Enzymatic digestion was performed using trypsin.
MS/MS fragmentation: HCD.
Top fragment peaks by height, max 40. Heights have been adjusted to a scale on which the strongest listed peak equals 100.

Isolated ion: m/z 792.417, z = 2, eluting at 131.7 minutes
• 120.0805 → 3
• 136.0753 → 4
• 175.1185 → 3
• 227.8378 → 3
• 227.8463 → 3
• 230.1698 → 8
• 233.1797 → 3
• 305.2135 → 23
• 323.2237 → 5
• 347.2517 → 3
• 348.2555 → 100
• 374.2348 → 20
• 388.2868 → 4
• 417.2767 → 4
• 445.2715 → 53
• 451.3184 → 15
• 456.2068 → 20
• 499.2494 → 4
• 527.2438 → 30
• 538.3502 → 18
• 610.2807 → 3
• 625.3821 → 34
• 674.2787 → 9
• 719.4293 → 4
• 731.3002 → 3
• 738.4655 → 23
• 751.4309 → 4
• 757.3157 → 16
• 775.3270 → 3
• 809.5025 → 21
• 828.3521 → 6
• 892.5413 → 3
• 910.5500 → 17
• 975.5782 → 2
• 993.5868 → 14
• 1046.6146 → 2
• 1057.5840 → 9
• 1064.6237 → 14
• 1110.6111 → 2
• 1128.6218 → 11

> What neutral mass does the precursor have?
1582.819 Da, found by subtracting 1.00728 from the m/z and multiplying the difference by 2.

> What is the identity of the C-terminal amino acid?
K = lysine.

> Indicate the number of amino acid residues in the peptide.
9 residues in total.

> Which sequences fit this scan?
{"(tmtpro)-C(triox)AM(ox)TALSSK(tmtpro)": 0.90}

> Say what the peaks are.
305.2135: whole tag; 451.3184: y1; 456.2068: b1; 499.2494: a2; 527.2438: b2; 538.3502: y2; 610.2807: b3-CH4SO; 625.3821: y3; 674.2787: b3; 738.4655: y4; 757.3157: b4-H2O; 775.3270: b4; 809.5025: y5; 828.3521: b5-H2O; 892.5413: y6-H2O; 910.5500: y6; 993.5868: y7-CH4SO; 1057.5840: y7; 1064.6237: y8-CH4SO; 1110.6111: y8-H2O; 1128.6218: y8

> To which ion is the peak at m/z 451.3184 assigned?
Ion: y1. m/z: 451.3184. Corresponds to the last residue (K), charge 1+.

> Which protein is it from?
T-complex protein 1 subunit eta (CCT7, Q99832), residues 158 to 166.

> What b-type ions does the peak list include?
b1, b2, b3 and b4.